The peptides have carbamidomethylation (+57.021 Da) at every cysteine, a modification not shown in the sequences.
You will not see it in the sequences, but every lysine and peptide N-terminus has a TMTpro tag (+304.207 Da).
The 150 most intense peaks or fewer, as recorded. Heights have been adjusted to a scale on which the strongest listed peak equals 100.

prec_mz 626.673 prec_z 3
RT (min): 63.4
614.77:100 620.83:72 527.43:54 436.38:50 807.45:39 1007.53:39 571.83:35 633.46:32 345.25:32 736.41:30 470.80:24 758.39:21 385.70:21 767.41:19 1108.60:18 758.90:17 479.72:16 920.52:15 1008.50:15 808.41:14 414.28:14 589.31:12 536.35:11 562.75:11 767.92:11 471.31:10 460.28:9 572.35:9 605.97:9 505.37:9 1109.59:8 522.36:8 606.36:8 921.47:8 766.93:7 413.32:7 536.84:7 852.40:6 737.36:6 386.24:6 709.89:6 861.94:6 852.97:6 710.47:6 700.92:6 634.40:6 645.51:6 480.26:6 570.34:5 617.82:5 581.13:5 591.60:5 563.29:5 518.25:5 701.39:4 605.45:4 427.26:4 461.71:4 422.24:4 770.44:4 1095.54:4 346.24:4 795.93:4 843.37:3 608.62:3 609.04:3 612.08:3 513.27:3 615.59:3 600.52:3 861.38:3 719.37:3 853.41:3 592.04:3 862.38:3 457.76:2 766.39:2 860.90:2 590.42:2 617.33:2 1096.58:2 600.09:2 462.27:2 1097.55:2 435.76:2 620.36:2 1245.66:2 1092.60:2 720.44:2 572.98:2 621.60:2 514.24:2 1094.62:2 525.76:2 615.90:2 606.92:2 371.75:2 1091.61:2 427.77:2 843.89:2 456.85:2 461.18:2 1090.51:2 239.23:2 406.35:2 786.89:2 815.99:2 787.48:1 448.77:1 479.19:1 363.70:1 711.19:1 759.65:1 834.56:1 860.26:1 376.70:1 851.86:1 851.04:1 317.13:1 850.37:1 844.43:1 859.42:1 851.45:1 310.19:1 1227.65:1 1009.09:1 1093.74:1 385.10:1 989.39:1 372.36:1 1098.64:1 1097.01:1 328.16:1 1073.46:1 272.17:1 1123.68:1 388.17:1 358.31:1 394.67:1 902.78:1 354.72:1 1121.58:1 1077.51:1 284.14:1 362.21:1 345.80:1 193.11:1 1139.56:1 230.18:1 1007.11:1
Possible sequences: {"TVQHTSLAFEDGLR": "99%"}
Modifications: only the fixed ones
Elemental formula: C76[13C]7H133N21[15N]2O26
Calculated monoisotopic mass: 1876.9968 Da
Cleavages seen: 11 of 13
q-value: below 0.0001
Taxon: Streptomyces formicae
Neutral mass: 1876.997 Da
Order taken from the database: T1-V2, L13-R14
Peak identities: 345.25 = y3; 460.28 = y4; 589.31 = y5; 736.41 = y6; 807.45 = y7; 920.52 = y8; 1007.53 = y9; 1108.60 = y10; 1245.66 = y11; 505.37 = b2; 633.46 = b3; 770.44 = b4; 385.70 = b4++; 436.38 = b5++; 479.72 = b6++; 536.35 = b7++; 571.83 = b8++; 645.51 = b9++; 709.89 = b10++; 767.41 = b11++; 795.93 = b12++; 719.37 = y6-NH3; 470.80 = b6-H2O++; 527.43 = b7-H2O++; 758.39 = b11-H2O++; 605.45 = a3; 620.83 = parent-H2O+++; 461.18 = y4 13C; 590.42 = y5 13C; 634.40 = b3 13C; 737.36 = y6 13C; 808.41 = y7 13C; 921.47 = y8 13C; 1008.50 = y9 13C; 1109.59 = y10 13C

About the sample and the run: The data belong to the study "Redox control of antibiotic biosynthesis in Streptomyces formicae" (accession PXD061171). This sample is of Streptomyces formicae origin. Conditions of this sample: material: whole-cell biomass; medium: SFM agar; time: 5 days growth. Peptides were generated by digestion with trypsin. Spectra from Orbitrap Eclipse, fragmentation method CID. Fragments were measured at unit resolution, so match them within 0.5 m/z.